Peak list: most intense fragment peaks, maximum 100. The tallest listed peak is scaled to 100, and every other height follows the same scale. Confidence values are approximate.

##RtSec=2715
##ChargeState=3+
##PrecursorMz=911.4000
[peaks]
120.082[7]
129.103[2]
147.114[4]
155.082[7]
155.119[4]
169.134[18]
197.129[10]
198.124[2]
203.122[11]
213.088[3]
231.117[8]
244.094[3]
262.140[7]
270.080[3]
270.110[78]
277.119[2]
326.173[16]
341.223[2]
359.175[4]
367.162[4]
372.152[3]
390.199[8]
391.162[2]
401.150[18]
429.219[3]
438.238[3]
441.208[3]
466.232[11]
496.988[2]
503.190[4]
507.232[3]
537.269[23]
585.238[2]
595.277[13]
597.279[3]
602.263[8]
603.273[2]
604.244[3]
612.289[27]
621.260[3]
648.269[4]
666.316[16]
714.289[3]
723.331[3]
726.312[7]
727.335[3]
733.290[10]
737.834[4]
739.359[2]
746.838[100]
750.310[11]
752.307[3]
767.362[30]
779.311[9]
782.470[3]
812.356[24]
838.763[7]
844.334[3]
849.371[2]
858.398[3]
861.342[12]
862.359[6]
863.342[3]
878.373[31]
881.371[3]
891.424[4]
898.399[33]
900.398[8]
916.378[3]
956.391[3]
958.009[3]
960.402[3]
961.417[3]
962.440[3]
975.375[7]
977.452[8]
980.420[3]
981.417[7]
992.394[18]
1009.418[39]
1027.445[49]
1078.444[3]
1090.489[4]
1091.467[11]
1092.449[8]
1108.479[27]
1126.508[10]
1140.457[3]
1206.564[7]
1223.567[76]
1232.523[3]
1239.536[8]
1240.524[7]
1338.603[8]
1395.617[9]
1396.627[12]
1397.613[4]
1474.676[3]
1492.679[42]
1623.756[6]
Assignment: VMFENEQMVMPGDPVEMTEFQDK via the M+1 peak [fairly confident, 90%]
Molecular formula: C117H179N27O40S4 | Bond coverage: 20 of 22 | Source protein: Autophagy-related protein 2 homolog B (ATG2B, Q96BY7) | Protein positions: 906-928 | Taxon: Homo sapiens | Order taken from the database: V1-M2, F3-E4
Explained peaks: 147.11 is y1, 262.14 is y2, 390.20 is y3, 537.27 is y4, 666.32 is y5, 767.36 is y6, 898.40 is y7, 1027.45 is y8, 1126.51 is y9, 1223.57 is y10, 612.29 is y10^2, 1338.60 is y11, 1395.62 is y12, 1492.68 is y13, 746.84 is y13^2, 812.36 is y14^2, 231.12 is b2, 507.23 is b4, 621.26 is b5, 750.31 is b6, 878.37 is b7, 1009.42 is b8, 1108.48 is b9, 1239.54 is b10, 129.10 is y1-18, 881.37 is y7-17, 603.27 is y10-18^2, 1474.68 is y13-18, 737.83 is y13-18^2, 604.24 is b5-17, 733.29 is b6-17, 861.34 is b7-17, 992.39 is b8-17, 1090.49 is b9-18, 1091.47 is b9-17, 203.12 is a2, 981.42 is a8, 155.08 is internal-PG, 169.13 is internal-PV-28, 197.13 is internal-PV, 213.09 is internal-DP, 244.09 is internal-EN, 270.11 is internal-PGD, 277.12 is internal-FE, 326.17 is internal-PVE, 359.18 is internal-QMV, 367.16 is internal-PGDP, 372.15 is internal-NEQ, 391.16 is internal-FEN, 401.15 is internal-MPGD, 466.23 is internal-PGDPV, 503.19 is internal-NEQM, 595.28 is internal-PGDPVE, 120.08 is F immonium, 1396.63 is y12 isotope

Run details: Sample source (organism): Homo sapiens. Enzyme: trypsin. Fragmentation | HCD.